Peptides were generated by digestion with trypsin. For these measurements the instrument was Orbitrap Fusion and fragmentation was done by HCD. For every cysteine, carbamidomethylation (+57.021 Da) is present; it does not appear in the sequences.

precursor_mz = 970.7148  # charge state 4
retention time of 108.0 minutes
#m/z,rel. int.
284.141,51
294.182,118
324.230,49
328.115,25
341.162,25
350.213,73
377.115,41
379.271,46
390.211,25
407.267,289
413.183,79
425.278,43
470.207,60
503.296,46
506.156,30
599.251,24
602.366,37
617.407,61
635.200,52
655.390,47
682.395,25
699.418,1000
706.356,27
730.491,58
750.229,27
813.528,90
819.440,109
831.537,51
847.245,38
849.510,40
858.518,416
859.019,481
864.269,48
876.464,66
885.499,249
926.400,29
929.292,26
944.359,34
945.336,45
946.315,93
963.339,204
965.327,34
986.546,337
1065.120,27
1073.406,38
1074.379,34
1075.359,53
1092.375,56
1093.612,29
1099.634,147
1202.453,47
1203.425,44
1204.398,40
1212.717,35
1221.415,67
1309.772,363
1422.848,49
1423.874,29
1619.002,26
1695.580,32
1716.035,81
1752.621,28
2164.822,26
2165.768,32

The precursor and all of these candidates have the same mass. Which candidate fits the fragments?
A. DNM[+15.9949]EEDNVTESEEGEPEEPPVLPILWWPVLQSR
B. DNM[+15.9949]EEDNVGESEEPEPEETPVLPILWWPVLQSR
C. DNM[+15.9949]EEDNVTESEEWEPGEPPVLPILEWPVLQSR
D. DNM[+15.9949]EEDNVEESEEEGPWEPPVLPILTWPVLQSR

Option: D; peptide: DNM[+15.9949]EEDNVEESEEEGPWEPPVLPILTWPVLQSR. b and y ions that find a matching peak: 12 for A, 12 for B, 12 for C and 24 for D.

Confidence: 99%
Marked peaks: 284.141 -> int(PW), 294.182 -> int(PPV), 324.230 -> int(LPI), 341.162 -> int(GPW), 350.213 -> y6++, 377.115 -> b3, 390.211 -> y3, 407.267 -> int(PPVL), 413.183 -> int(PWE), 425.278 -> int(PILT), 470.207 -> int(EGPW), 503.296 -> y4, 506.156 -> b4, 602.366 -> y5, 617.407 -> int(PPVLPI), 635.200 -> b5, 655.390 -> y11++, 682.395 -> y6-NH3, 699.418 -> y6, 706.356 -> int(PWEPPV), 750.229 -> b6, 847.245 -> b7-NH3, 849.510 -> y15-H2O++, 858.518 -> y15++, 859.019 -> y15++ M+1, 864.269 -> b7, 885.499 -> y7, 945.336 -> b8-H2O, 946.315 -> b8-NH3, 963.339 -> b8, 986.546 -> y8, 1074.379 -> b9-H2O, 1075.359 -> b9-NH3, 1092.375 -> b9, 1099.634 -> y9, 1203.425 -> b10-H2O, 1204.398 -> b10-NH3, 1212.717 -> y10, 1221.415 -> b10, 1309.772 -> y11, 1422.848 -> y12, 1695.580 -> b14, 1716.035 -> y15, 1752.621 -> b15